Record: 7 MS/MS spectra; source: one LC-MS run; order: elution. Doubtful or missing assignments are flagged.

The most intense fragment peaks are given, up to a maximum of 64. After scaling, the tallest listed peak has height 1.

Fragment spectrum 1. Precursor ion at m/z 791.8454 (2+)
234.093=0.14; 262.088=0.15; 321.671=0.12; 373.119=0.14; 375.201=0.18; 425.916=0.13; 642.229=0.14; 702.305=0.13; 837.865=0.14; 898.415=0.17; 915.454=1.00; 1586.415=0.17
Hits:
  C[Carbamidomethyl]TENYPDTNINNK, probable
Chemical formula: C64H99N19O26S
Explained intensity: 68%
Fragment matches:
a2	234.09
b2	262.09
b3-H2O	373.12
y3	375.20
y8-NH3	898.42
y8	915.45

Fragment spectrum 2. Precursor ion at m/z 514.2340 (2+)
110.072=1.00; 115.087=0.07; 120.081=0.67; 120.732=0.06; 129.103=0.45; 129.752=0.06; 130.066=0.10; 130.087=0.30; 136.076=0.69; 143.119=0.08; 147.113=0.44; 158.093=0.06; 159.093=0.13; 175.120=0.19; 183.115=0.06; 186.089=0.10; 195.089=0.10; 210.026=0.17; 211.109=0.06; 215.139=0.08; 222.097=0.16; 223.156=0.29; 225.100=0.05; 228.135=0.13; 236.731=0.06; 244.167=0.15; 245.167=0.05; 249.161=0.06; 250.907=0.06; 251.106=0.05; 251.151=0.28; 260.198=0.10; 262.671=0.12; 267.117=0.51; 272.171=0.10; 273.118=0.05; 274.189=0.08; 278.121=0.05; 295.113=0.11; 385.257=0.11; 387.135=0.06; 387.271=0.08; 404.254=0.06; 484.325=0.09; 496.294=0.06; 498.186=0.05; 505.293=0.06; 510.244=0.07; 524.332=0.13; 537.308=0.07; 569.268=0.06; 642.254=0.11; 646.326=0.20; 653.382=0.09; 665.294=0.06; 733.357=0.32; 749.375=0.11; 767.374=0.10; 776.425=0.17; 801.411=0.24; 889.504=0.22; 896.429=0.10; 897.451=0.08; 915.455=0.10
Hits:
  MYSPEC[Carbamidomethyl]IK, confident
Chemical formula: C44H70N10O14S2
Explained intensity: 32%
Fragment matches:
y1-H2O	129.10
y1-NH3	130.09
immonium Y	136.08
y1	147.11
y2	260.20
a2	267.12
b2	295.11
internal-PEC[Carbamidomethyl]	387.14
y5	646.33
y6	733.36
y7	896.43

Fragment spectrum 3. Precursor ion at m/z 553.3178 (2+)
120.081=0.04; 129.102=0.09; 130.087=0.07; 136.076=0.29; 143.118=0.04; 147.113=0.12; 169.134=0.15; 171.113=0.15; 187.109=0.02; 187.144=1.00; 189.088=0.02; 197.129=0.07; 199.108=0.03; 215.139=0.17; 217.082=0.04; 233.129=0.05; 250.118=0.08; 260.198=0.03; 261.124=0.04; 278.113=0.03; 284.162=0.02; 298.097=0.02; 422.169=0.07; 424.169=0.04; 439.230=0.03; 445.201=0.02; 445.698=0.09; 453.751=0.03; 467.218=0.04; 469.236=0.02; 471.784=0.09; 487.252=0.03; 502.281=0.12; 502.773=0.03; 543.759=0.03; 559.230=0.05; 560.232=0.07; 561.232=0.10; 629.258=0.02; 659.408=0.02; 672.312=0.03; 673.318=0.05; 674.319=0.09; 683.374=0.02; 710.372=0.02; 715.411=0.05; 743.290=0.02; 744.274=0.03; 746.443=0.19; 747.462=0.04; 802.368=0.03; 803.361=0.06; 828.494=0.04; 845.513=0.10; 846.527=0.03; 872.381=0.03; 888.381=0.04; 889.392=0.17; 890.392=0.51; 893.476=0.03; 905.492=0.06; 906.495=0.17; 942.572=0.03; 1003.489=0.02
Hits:
  YPVSSVNVIK, confident
Chemical formula: C51H84N12O15
Explained intensity: 21%
Fragment matches:
y1-H2O	129.10
y1-NH3	130.09
immonium Y	136.08
y1	147.11
a2	233.13
y2	260.20
b2	261.12
y9^2	471.78
y6	659.41
y7	746.44
y8	845.51
y9	942.57

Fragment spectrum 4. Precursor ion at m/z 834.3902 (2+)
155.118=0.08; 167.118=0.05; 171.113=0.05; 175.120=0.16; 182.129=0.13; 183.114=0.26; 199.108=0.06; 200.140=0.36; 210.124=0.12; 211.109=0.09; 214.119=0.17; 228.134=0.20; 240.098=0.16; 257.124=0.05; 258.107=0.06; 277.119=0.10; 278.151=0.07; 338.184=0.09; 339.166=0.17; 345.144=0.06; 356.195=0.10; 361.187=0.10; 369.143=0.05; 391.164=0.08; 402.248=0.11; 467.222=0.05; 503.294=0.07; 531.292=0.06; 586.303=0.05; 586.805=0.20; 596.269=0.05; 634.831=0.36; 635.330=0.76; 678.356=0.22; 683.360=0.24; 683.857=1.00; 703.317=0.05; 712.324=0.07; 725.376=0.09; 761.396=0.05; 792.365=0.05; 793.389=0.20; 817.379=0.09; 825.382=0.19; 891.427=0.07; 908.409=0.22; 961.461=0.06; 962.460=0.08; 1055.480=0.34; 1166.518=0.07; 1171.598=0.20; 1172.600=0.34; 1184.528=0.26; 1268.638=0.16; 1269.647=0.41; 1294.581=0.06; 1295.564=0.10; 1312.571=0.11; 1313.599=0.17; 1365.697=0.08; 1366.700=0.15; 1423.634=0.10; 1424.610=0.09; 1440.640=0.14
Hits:
  QVQQEFDDFENIR, confident
Chemical formula: C72H106N20O26
Explained intensity: 37%
Fragment matches:
y1	175.12
a2	200.14
b2-H2O	210.12
b2-NH3	211.11
b2	228.13
b3-H2O	338.18
b3-NH3	339.17
b3	356.20
internal-FEN	391.16
y3	402.25
b4-NH3	467.22
y4	531.29
b5-NH3	596.27
y5	678.36
y6	793.39
precursor-H2O^2	825.38
y7	908.41
y8	1055.48
y9-H2O	1166.52
y9	1184.53
y10-H2O	1294.58
y10-NH3	1295.56
y10	1312.57
y11-NH3	1423.63
y11	1440.64

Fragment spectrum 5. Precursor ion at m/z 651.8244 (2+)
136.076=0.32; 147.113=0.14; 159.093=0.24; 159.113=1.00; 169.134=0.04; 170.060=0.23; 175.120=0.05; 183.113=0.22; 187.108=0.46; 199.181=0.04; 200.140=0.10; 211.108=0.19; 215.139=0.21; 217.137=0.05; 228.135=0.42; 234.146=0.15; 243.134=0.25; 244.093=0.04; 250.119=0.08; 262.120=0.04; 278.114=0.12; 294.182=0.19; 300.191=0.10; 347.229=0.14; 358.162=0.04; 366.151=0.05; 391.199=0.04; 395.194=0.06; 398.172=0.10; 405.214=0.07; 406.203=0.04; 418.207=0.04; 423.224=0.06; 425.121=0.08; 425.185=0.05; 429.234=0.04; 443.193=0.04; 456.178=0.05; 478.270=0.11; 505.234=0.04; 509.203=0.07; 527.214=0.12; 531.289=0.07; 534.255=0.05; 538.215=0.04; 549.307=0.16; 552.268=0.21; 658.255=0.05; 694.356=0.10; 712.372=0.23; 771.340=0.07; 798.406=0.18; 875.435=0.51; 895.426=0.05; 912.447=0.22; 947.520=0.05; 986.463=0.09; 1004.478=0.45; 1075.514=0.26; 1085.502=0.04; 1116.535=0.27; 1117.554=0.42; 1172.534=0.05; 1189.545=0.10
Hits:
  LNYNFVEEFK, confident
Chemical formula: C62H87N13O18
Explained intensity: 29%
Fragment matches:
immonium Y	136.08
y1	147.11
a2	200.14
b2-NH3	211.11
b2	228.14
y2	294.18
internal-VEE	358.16
b3	391.20
y3-H2O	405.21
y3	423.22
internal-YNF	425.19
internal-FVEE	505.23
y4-H2O	534.26
y4	552.27
y6	798.41
y7-NH3	895.43
y7	912.45
y8	1075.51
y9-NH3	1172.53
y9	1189.55
Apparently also in the isolation window: SVIEYYAMLSK (2+), giving b2 187.11, y2 234.15, b3 300.19, y3 347.23, b4 429.23, y4 478.27, y5 549.31, y6 712.37, y7 875.44, y8 1004.48

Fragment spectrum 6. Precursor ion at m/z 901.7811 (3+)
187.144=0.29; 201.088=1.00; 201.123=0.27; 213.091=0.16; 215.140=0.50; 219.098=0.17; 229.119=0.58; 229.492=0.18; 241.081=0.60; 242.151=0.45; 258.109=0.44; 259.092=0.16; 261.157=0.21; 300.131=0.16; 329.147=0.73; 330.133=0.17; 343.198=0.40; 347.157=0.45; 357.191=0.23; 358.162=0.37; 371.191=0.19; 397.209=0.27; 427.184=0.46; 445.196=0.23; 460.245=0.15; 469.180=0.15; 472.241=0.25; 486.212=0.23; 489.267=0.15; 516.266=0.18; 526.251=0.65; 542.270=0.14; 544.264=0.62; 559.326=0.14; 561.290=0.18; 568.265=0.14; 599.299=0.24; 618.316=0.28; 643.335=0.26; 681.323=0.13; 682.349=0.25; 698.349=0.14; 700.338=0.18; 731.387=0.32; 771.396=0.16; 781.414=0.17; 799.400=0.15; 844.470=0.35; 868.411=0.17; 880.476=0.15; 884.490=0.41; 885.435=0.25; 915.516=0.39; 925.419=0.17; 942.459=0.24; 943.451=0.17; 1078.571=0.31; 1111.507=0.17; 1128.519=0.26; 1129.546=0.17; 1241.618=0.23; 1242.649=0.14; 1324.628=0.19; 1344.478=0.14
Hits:
  LYKPIC[Carbamidomethyl]SLNEDEYYALIEEVNK, probable
Chemical formula: C122H187N27O40S
Explained intensity: 17%
Fragment matches:
y2	261.16
y3-NH3	343.20
y6-H2O^2	357.19
y4-NH3	472.24
y4	489.27
y5	618.32
y6	731.39
y7	844.47
y8	915.52
y9	1078.57
y10	1241.62

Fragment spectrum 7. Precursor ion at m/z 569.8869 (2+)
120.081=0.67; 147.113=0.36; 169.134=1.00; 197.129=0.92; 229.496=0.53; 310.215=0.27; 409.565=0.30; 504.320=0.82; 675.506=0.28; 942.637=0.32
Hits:
  PVIIVLPLFK, likely
Fragment matches:
immonium F	120.08
y1	147.11
a2	169.13
b2	197.13
b3	310.22
y4	504.32
y8	942.64

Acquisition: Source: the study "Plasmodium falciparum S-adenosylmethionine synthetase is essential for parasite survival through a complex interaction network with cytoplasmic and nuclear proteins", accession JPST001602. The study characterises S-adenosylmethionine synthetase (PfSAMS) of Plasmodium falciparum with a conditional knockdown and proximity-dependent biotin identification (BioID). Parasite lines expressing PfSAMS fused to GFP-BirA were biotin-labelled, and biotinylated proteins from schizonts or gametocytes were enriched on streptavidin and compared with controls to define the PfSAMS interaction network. Sample details: organism: Plasmodium falciparum; strain: NF54; extract: streptavidin pull-down of biotinylated proteins; method: nanoLC-MS/MS Orbitrap Exploris 480 DDA positive mode. Cleavage enzyme: trypsin. The technique used to fragment the peptides was HCD.